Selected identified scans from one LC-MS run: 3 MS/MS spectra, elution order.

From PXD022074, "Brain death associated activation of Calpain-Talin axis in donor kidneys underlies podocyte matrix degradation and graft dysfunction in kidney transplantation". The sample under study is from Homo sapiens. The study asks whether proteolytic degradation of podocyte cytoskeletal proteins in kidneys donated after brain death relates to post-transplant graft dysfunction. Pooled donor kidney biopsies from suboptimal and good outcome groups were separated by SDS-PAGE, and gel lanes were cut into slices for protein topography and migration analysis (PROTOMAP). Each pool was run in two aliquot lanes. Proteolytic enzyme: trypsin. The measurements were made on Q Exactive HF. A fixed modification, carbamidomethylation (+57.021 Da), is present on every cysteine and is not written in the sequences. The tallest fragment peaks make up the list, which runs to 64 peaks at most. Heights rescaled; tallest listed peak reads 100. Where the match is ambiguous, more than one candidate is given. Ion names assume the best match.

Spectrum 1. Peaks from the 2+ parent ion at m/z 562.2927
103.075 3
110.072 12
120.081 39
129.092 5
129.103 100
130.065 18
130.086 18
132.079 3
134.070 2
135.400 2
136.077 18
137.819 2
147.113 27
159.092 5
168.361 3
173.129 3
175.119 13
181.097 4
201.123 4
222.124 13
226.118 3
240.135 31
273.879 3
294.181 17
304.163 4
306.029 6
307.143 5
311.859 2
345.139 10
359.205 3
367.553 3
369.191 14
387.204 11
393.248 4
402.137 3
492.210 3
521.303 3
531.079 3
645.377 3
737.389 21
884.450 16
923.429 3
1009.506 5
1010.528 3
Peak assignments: y1 (147.113), y2 (294.181), y3 (393.248), y4 (521.303), y6 (737.389), y6^2+ (369.191), y7 (884.450), b2 (240.135), b3 (387.204), y1-H2O (129.103), y1-NH3 (130.086), b2-H2O (222.124), a3 (359.205), internal SEQ (345.139), internal FSEQ (492.210), immonium F (120.081)
Plausible peptides:
* (-17.03)-QKFSEQVFK, 0.99
Modifications: cyclisation to pyroglutamate on the N-terminus
Precursor error: -0.1 ppm
Matched intensity: 70%

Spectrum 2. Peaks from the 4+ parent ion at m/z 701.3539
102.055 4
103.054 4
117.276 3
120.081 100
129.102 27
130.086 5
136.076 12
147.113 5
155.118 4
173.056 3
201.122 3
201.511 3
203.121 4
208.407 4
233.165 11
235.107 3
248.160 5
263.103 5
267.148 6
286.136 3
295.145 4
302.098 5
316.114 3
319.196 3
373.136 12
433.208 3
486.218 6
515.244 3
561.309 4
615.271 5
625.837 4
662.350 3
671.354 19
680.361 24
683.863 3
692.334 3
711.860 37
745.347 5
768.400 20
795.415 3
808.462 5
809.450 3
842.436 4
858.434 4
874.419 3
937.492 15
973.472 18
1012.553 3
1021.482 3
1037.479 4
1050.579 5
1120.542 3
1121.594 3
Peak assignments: y1 (147.113), y2 (248.160), y3 (319.196), y6 (680.361), y7 (808.462), y8 (937.492), y9 (1050.579), y10^2+ (561.309), y11^2+ (625.837), y13^2+ (711.860), y14^2+ (768.400), b7 (745.347), b8 (858.434), b9 (973.472), b10 (1120.542), y1-H2O (129.102), y1-NH3 (130.086), y6-H2O (662.350), a2 (203.121), internal GD (173.056), internal YA (235.107), internal DF (263.103), internal FF-CO (267.148), internal FF (295.145), internal GDE (302.098), internal DEA (316.114), internal GDEA (373.136), internal FIGD (433.208), immonium E (102.055), immonium F (120.081), immonium Y (136.076)
Plausible peptides:
* VMKGVDDLDFFIGDEAIEKPTYATK, 0.99
Modifications: none
Precursor error: +1.1 ppm
Matched intensity: 78%

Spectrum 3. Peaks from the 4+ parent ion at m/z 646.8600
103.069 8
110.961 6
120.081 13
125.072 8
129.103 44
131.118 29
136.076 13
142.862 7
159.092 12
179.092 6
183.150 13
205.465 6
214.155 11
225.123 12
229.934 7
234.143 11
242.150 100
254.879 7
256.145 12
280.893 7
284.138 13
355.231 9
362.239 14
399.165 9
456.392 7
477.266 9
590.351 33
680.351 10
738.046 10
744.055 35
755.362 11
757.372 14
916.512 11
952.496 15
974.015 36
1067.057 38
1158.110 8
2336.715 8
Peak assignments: y2 (234.143), y3 (362.239), y4 (477.266), y5 (590.351), y17^2+ (916.512), y18^2+ (974.015), y19^2+ (1067.057), y20^3+ (744.055), b2 (242.150), b3 (355.231), y1-H2O (129.103), b2-NH3 (225.123), a2 (214.155), internal PW-CO (256.145), internal PW (284.138), internal PWD (399.165), immonium W (159.092)
Plausible peptides:
* IQLPWDSVGRLEVGTETIIDKSK, 0.90
Modifications: none
Precursor error: +7.8 ppm
Matched intensity: 66%